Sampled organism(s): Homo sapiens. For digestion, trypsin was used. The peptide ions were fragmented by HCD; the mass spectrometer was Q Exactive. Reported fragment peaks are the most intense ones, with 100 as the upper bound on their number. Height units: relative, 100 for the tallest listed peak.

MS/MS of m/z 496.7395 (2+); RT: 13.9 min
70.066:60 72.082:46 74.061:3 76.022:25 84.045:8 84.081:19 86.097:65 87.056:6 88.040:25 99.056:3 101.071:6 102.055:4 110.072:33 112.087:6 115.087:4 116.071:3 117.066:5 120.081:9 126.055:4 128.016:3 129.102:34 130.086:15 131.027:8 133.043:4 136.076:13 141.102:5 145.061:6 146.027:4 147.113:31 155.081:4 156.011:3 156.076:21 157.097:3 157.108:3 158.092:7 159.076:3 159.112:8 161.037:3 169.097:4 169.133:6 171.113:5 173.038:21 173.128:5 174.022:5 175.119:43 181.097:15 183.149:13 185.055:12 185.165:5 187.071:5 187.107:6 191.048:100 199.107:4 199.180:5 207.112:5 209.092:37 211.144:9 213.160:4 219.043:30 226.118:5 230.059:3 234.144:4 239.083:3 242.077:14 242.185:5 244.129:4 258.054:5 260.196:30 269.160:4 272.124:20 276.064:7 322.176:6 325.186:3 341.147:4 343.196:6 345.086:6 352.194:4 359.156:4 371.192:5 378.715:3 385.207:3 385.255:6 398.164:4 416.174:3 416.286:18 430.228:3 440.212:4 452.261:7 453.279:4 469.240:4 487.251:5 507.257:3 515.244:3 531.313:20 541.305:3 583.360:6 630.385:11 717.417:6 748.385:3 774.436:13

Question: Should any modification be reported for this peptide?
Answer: None.

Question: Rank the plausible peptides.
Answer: DCGSVDGVIK
How sure: almost certain

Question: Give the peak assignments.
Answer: V immonium (72.082) | K-NH3 immonium (84.081) | L/I immonium (86.097) | a1 (88.040) | y1-H2O (129.102) | y1-NH3 (130.086) | y1 (147.113) | a2 (191.048) | b2 (219.043) | int. GSV-H2O (226.118) | y2-H2O (242.185) | int. GSV (244.129) | b3-H2O (258.054) | y2 (260.196) | int. VDG (272.124) | b3 (276.064) | b4-H2O (345.086) | int. GSVD (359.156) | int. VDGV (371.192) | y8-H2O++ (378.715) | int. DGVI (385.207) | y4 (416.286) | y5 (531.313) | y6 (630.385) | y7 (717.417) | y8 (774.436)

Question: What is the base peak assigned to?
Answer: m/z 191.048 = a2; the first 2 residues (DC), charge 1+, minus CO.